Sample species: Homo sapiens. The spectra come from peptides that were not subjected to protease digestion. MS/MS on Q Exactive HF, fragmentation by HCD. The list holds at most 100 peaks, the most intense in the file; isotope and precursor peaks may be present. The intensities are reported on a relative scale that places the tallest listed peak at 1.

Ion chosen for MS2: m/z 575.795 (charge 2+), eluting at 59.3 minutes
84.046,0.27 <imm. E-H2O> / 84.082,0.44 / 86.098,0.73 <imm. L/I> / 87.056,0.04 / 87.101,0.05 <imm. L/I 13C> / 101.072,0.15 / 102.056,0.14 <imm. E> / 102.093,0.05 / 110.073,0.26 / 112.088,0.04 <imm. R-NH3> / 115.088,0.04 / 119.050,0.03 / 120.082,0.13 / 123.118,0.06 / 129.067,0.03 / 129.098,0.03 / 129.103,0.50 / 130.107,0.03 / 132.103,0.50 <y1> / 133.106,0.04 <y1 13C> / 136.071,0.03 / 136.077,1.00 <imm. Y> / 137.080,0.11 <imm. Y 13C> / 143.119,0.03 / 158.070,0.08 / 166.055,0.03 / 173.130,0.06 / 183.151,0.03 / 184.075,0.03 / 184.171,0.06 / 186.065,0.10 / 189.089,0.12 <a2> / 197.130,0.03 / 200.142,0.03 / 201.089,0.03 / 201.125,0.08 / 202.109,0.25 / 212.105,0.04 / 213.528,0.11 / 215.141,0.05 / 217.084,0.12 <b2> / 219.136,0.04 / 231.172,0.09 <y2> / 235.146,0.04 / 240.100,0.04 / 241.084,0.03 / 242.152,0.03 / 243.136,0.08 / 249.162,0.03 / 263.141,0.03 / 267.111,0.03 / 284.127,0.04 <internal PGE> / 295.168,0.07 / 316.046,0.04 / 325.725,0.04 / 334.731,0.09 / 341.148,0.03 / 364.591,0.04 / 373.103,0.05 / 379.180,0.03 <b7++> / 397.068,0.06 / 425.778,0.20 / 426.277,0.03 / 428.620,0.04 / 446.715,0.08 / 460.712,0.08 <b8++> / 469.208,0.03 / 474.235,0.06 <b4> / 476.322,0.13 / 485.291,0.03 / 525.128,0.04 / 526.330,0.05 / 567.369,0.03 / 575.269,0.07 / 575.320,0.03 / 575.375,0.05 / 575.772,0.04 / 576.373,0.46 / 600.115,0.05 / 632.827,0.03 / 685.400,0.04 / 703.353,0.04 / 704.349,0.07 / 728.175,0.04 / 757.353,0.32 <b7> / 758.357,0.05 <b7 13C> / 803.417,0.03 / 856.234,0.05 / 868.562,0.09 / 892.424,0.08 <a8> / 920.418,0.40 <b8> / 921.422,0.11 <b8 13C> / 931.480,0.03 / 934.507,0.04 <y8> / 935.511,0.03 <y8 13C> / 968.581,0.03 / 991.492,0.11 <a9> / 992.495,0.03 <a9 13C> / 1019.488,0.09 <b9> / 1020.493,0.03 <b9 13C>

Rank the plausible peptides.
SETRPGEYVL (prob. 0.98)